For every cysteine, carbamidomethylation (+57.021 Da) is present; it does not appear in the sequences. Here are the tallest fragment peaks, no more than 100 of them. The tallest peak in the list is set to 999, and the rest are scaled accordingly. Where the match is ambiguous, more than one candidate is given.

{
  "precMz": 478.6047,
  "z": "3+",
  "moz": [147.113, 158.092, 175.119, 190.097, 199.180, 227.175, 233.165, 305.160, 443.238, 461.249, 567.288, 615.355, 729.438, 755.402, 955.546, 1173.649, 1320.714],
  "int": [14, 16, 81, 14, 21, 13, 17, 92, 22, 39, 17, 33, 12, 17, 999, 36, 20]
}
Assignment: LFSELLRN(deam)ELAK [low, 60%]; or other [low, 40%]
Identified fragments: 147.113 y1; 233.165 a2; 1173.649 y10; 1320.714 y11

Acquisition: In terms of species, the sample is from Caenorhabditis elegans. The proteins had been digested by trypsin. The peptides were measured on Q Exactive. Multiply charged fragments may be listed at their singly charged m/z, since the data were charge-deconvoluted.